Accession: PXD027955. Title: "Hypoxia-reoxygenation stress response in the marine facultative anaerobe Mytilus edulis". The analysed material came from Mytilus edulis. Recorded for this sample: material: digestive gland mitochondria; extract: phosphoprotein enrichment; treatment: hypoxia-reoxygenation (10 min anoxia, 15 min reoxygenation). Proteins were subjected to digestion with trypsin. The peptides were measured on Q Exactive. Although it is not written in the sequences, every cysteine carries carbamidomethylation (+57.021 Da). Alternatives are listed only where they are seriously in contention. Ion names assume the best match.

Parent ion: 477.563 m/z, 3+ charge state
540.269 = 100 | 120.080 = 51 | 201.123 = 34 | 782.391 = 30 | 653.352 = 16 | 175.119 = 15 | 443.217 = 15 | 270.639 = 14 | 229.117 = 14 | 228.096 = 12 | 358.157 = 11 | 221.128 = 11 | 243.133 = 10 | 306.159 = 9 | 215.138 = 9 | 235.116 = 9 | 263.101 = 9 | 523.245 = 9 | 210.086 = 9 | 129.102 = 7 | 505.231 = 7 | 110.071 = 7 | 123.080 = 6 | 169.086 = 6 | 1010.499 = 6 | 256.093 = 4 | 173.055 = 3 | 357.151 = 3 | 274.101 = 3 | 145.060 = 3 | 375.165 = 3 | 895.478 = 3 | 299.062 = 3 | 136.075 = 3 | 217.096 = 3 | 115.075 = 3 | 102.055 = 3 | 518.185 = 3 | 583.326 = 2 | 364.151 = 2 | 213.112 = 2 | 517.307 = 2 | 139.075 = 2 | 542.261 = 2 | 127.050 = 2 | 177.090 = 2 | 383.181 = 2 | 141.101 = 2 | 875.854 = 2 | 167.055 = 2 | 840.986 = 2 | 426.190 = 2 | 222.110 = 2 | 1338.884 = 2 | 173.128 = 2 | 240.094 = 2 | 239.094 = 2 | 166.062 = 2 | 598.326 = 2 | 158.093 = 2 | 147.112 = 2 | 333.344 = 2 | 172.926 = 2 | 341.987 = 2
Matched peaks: 175.119: y1, 306.159: y2, 443.217: y3, 222.110: y3^2+, 540.269: y4, 270.639: y4^2+, 653.352: y5, 782.391: y6, 895.478: y7, 1010.499: y8, 173.055: b2, 274.101: b3, 158.093: y1-NH3, 426.190: y3-NH3, 523.245: y4-NH3, 256.093: b3-H2O, 518.185: b5-H2O, 145.060: a2, 201.123: int. DI-CO, 215.138: int. IE-CO, 229.117: int. DI, 235.116: int. PH, 243.133: int. IE, 263.101: int. FD, 358.157: int. DIE, 364.151: int. TFD, 505.231: int. FDIE, 102.055: imm(E), 110.071: imm(H), 120.080: imm(F)
Possible peptides:
1. DGTFDIEIPHMR	99%
PTMs: none
Formula: C62H95N17O20S
Calculated monoisotopic mass: 1429.6660 Da
Share of listed intensity explained: 78%
Neutral mass: 1429.667 Da